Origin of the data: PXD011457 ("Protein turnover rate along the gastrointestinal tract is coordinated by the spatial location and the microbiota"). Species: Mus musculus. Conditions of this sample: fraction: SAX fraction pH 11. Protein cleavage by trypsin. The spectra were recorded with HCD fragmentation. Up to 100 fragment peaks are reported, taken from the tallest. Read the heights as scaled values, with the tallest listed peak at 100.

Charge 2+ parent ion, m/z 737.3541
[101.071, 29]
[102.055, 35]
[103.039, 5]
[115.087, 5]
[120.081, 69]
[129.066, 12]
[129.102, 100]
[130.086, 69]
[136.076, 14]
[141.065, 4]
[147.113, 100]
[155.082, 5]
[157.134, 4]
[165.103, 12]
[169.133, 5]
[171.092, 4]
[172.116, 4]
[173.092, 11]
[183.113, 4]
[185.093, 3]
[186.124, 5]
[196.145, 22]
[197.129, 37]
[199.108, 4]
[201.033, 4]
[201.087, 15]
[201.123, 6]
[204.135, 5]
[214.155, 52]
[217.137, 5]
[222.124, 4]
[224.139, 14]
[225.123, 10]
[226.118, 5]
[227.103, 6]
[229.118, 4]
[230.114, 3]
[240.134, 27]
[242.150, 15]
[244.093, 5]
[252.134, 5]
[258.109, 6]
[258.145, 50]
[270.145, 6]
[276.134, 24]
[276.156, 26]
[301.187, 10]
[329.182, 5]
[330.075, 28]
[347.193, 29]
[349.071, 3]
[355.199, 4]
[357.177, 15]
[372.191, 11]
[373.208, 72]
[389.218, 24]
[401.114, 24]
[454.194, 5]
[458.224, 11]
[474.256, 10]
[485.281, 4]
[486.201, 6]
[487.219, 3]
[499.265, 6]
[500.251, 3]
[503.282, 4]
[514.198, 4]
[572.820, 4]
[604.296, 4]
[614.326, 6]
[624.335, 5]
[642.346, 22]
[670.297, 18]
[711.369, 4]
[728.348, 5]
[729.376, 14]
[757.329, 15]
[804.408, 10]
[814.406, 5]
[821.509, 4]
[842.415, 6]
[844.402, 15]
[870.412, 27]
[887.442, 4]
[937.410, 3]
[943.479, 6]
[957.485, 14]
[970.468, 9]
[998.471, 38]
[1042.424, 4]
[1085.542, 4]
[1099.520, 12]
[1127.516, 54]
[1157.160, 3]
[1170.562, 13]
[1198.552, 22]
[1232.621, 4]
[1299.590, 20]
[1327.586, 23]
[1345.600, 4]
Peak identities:
| m/z | ion |
|---|---|
| 147.113 | y1 |
| 276.156 | y2 |
| 347.193 | y3 |
| 604.296 | y5 |
| 804.408 | y7 |
| 572.820 | y10^2 |
| 201.033 | b2 |
| 330.075 | b3 |
| 401.114 | b4 |
| 514.198 | b5 |
| 670.297 | b6 |
| 757.329 | b7 |
| 870.412 | b8 |
| 998.471 | b9 |
| 1127.516 | b10 |
| 1198.552 | b11 |
| 1327.586 | b12 |
| 129.102 | y1-H2O |
| 130.086 | y1-NH3 |
| 258.145 | y2-H2O |
| 329.182 | y3-H2O |
| 458.224 | y4-H2O |
| 943.479 | y8-NH3 |
| 486.201 | a5 |
| 842.415 | a8 |
| 1099.520 | a10 |
| 1170.562 | a11 |
| 728.348 | parent-H2O^2 |
| 258.109 | int GEA |
| 485.281 | int RSLQ |
| 101.071 | imm Q |
| 102.055 | imm E |
Rank 1: C[Pyro-carbamidomethyl]GEAIRSLQEAEK [0.75]
Observed mass: 1472.694 Da